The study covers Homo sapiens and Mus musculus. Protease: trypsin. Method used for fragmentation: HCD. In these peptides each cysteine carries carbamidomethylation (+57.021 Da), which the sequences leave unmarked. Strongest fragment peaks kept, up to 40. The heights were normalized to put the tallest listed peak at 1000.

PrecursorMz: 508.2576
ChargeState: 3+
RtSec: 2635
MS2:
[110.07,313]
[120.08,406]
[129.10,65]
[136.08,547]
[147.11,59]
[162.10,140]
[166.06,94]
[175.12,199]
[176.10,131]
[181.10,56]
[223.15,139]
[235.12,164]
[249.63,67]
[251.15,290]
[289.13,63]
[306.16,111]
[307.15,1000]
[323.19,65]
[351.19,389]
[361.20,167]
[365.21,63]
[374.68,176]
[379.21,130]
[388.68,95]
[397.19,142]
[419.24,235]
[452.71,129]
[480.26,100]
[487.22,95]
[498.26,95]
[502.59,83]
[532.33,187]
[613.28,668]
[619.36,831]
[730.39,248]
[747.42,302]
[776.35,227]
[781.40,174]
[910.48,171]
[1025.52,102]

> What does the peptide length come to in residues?
Number of residues: 12.

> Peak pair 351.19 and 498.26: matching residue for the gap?
Difference 147.07, in line with phenylalanine (F) (residue mass 147.07).

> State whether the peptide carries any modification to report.
No reportable modification.

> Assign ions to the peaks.
175.12 is y_1 +R | 306.16 is y_2 +M | 419.24 is y_3 +L | 532.33 is y_4 +L | 619.36 is y_5 +S | 747.42 is y_6 +Q | 910.48 is y_7 +Y | 1025.52 is y_8 +D | 351.19 is b_3 +RGH | 176.10 is b_3^2 | 498.26 is b_4 +F | 249.63 is b_4^2 | 613.28 is b_5 +D | 307.15 is b_5^2 | 776.35 is b_6 +Y | 388.68 is b_6^2 | 452.71 is b_7^2 +Q | 289.13 is y_2-17 | 730.39 is y_6-17 | 365.21 is y_6-18^2 | 487.22 is b_8-18^2 | 323.19 is a_3 | 502.59 is precursor-17^3 | 110.07 is imm H | 120.08 is imm F | 136.08 is imm Y

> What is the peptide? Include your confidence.
RGHFDYQSLLMR (confidence 0.99)

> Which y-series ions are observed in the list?
y1, y2, y3, y4, y5, y6, y7 and y8.

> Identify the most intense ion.
That peak, m/z 307.15, is b_5^2: the first 5 residues (RGHFD), charge 2+.

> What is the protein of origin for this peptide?
Ubiquitin-conjugating enzyme E2 Z (UBE2Z, Q9H832, Homo sapiens), residues 305 to 316; it is shared, with other genes numbering 1.